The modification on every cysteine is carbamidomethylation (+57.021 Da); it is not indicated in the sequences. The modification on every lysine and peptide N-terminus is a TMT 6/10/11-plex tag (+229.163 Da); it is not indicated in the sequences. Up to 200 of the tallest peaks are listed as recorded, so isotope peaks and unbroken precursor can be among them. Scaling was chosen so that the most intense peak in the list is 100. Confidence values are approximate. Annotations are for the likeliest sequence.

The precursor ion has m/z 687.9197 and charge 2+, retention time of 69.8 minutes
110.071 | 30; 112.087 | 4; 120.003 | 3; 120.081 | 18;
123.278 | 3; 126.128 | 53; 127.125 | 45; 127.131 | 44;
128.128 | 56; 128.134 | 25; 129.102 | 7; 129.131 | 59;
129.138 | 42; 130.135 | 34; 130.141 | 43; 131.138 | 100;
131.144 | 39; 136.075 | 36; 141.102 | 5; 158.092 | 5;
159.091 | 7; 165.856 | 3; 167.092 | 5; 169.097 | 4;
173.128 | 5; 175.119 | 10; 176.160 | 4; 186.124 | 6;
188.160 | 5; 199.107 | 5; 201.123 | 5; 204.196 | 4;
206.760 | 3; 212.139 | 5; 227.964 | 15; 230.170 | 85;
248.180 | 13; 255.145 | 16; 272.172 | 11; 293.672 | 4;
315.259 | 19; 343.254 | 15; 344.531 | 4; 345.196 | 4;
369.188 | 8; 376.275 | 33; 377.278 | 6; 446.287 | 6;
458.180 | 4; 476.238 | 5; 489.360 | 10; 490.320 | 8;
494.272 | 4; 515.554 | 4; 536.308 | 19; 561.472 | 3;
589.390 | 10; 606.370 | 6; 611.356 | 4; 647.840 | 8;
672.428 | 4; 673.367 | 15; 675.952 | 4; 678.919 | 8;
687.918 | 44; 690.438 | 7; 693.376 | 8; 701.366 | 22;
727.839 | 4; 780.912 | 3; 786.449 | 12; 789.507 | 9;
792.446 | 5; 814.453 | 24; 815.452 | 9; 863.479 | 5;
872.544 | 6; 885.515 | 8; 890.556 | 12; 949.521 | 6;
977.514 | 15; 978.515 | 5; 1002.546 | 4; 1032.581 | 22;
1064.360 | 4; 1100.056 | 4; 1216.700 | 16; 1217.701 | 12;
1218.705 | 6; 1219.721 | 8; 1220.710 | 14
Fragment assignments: 112.087 imm. R-NH3, 120.081 imm. F, 126.128 reporter ion, 127.125 reporter ion, 127.131 reporter ion, 128.128 reporter ion, 128.134 reporter ion, 129.131 reporter ion, 129.138 reporter ion, 130.135 reporter ion, 130.141 reporter ion, 131.138 reporter ion, 131.144 reporter ion, 158.092 y1-NH3+, 175.119 y1+, 230.170 intact tag, 255.145 y2-NH3+, 272.172 y2+, 293.672 y5++, 315.259 a1+, 343.254 b1+, 369.188 y3-NH3+, 490.320 b2+, 589.390 b3+, 672.428 b4-H2O+, 678.919 precursor-H2O++, 687.918 precursor++, 690.438 b4+, 786.449 y7+, 789.507 b5+, 872.544 b6-H2O+, 885.515 y8+, 890.556 b6+, 1032.581 y9+
Rank 1: IFVTVTVNPR
P(correct): 0.99
Modifications: only the fixed ones; Calculated monoisotopic mass: 1373.8234 Da; Precursor error: +1.1 ppm; Intensity explained: 64%; Bonds covered: 8 of 9; Source protein: Stretchin-Mlck, isoform U (Strn-Mlck, A0A0B4KG35); Position in protein: 6181-6190; Taxon: Drosophila melanogaster; Observed mass: 1373.825 Da; Stretches of unproven order: V7-N8

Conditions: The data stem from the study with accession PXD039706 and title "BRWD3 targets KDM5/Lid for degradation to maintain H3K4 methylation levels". Taxonomy: Drosophila melanogaster. The sample: material: embryos; time: 18-24 h after egg laying; extract: anti-HA immunoprecipitation; mixed conditions: BRWD3-HA IP and Oregon-R control IP, 3 replicates each. Peptides were produced with trypsin as the protease. Peptides were fragmented with HCD and the spectra were recorded on Orbitrap Fusion.